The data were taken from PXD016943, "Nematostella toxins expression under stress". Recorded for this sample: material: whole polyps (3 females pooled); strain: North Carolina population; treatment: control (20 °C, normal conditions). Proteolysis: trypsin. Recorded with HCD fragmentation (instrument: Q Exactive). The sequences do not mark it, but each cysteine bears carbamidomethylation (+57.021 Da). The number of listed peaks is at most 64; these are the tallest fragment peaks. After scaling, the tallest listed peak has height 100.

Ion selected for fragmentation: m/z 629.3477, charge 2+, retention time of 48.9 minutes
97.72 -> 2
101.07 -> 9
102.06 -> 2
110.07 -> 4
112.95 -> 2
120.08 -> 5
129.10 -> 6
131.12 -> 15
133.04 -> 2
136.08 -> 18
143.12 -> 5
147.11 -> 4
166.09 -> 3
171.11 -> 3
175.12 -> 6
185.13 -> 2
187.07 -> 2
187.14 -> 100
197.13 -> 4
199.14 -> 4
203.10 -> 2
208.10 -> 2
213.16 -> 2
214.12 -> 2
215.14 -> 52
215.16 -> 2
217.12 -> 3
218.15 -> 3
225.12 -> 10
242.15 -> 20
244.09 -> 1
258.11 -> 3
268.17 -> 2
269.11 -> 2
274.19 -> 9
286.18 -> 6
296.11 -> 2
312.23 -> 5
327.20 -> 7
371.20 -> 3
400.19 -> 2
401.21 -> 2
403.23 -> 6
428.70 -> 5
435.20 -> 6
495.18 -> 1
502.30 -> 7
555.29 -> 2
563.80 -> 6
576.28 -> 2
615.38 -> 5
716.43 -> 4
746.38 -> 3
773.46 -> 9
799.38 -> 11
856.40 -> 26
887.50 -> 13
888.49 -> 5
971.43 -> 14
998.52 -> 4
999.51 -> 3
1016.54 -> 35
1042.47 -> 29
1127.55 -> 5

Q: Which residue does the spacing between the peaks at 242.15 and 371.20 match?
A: The gap equals 129.05 and corresponds to glutamate (E), which has a residue mass of 129.04.

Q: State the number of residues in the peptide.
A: 11 residues long.

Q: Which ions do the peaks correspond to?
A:
175.12: y1+
274.19: y2+
403.23: y3+
502.30: y4+
615.38: y5+
773.46: y7+
887.50: y8+
1016.54: y9+
242.15: b2+
371.20: b3+
998.52: y9-H2O+
999.51: y9-NH3+
563.80: y10-H2O++
225.12: b2-NH3+
101.07: imm Q
102.06: imm E

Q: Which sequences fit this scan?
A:
- IQENGTLVEVR (99%)

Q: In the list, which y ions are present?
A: y1, y2, y3, y4, y5, y7, y8 and y9.

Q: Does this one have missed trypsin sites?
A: No, none.

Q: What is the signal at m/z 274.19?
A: m/z 274.19, ion y2+, the last 2 residues (VR), charge 1+.

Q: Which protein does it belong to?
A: Large ribosomal subunit protein uL6 (NEMVEDRAFT_v1g242566, A7S3C2), residues 103 to 113.